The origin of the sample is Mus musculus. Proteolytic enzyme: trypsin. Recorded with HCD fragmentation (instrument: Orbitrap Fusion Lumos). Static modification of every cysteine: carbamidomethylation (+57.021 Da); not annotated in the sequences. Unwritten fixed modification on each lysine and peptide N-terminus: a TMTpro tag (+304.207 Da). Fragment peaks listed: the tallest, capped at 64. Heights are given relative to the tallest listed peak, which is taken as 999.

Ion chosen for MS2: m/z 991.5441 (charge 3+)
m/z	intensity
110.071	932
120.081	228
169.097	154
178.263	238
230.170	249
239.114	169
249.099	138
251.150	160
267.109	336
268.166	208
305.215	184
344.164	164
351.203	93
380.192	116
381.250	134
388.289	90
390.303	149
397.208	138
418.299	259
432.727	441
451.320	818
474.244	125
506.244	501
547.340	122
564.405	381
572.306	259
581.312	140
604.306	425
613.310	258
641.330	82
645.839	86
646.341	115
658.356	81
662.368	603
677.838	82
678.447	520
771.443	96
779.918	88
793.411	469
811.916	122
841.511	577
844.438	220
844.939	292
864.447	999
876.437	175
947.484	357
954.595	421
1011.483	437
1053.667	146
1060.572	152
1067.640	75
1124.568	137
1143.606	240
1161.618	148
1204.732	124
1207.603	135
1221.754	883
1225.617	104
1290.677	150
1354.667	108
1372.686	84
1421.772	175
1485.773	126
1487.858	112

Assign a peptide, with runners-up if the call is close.
1. IEDMAM[+15.9949]LTFLHEPAVLYNLK - 99%

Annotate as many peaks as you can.
110.07 (imm(H)), 120.08 (imm(F)), 169.10 (int. PA), 239.11 (int. HE-CO), 249.10 (int. HE-H2O), 251.15 (int. LH), 267.11 (int. HE), 268.17 (int. PAV), 305.22 (intact tag), 380.19 (int. LHE), 381.25 (int. PAVL), 390.30 (a1+), 397.21 (int. EPAV), 418.30 (b1+), 451.32 (y1+), 547.34 (b2+), 564.41 (y2+), 658.36 (int. PAVLYN), 662.37 (b3+), 678.45 (y3+), 793.41 (b4+), 811.92 (b11++), 841.51 (y4+), 864.45 (b5+), 876.44 (b12++), 947.48 (b6-CH4SO+), 954.60 (y5+), 1011.48 (b6+), 1053.67 (y6+), 1060.57 (b7-CH4SO+), 1124.57 (b7+), 1161.62 (b8-CH4SO+), 1204.73 (y8-NH3+), 1207.60 (b8-H2O+), 1221.75 (y8+), 1225.62 (b8+), 1354.67 (b9-H2O+), 1372.69 (b9+), 1421.77 (b10-CH4SO+), 1485.77 (b10+), 1487.86 (y10+)

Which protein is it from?
Myosin-6 (Myh6, Q02566), residues 87 to 106 (not unique: other genes encoding it, 1).

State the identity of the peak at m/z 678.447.
The peak at m/z 678.447 comes from y3+, that is, the last 3 residues (NLK), charge 1+.

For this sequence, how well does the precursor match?
Calc. m/z 991.5422, error +1.9 ppm.